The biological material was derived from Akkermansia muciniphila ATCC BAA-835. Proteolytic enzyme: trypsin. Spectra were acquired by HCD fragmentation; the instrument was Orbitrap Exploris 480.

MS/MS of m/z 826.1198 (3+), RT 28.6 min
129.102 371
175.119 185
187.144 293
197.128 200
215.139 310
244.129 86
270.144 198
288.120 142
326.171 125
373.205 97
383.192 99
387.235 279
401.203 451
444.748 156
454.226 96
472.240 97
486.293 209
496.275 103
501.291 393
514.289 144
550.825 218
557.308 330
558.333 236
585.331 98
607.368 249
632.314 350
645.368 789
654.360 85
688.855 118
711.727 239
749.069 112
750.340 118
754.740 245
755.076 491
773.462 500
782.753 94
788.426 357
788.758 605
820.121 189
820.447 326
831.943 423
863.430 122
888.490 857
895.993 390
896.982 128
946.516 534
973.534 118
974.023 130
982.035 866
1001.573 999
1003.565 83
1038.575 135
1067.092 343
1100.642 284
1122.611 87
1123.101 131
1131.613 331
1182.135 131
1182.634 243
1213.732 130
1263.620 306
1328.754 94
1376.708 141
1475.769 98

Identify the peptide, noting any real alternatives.
ITEGIATKGNYDLVLDKSAQALR 99%

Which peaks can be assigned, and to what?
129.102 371 ?
175.119 185 y1
187.144 293 a2
197.128 200 b2-18
215.139 310 b2
244.129 86 internal DK
270.144 198 ?
288.120 142 internal TEG
326.171 125 b3-18
373.205 97 a4
383.192 99 b4-18
387.235 279 y7^2
401.203 451 b4
444.748 156 y8^2
454.226 96 ?
472.240 97 ?
486.293 209 a5
496.275 103 b5-18
501.291 393 y9^2
514.289 144 b5
550.825 218 y10^2
557.308 330 ?
558.333 236 y5
585.331 98 ?
607.368 249 y11^2
632.314 350 b12^2
645.368 789 y6
654.360 85 ?
688.855 118 b13^2
711.727 239 y20^3
749.069 112 ?
750.340 118 ?
754.740 245 y21^3
755.076 491 y21^3+i
773.462 500 y7
782.753 94 ?
788.426 357 y22^3
788.758 605 y22^3+i
820.121 189 precursor-18^3
820.447 326 precursor-17^3
831.943 423 y15^2
863.430 122 ?
888.490 857 y8
895.993 390 y16^2
896.982 128 ?
946.516 534 y17^2
973.534 118 ?
974.023 130 ?
982.035 866 y18^2
1001.573 999 y9
1003.565 83 ?
1038.575 135 y19^2
1067.092 343 y20^2
1100.642 284 y10
1122.611 87 y21-18^2
1123.101 131 y21-17^2
1131.613 331 y21^2
1182.135 131 y22^2
1182.634 243 y22^2+i
1213.732 130 y11
1263.620 306 b12
1328.754 94 y12
1376.708 141 b13
1475.769 98 b14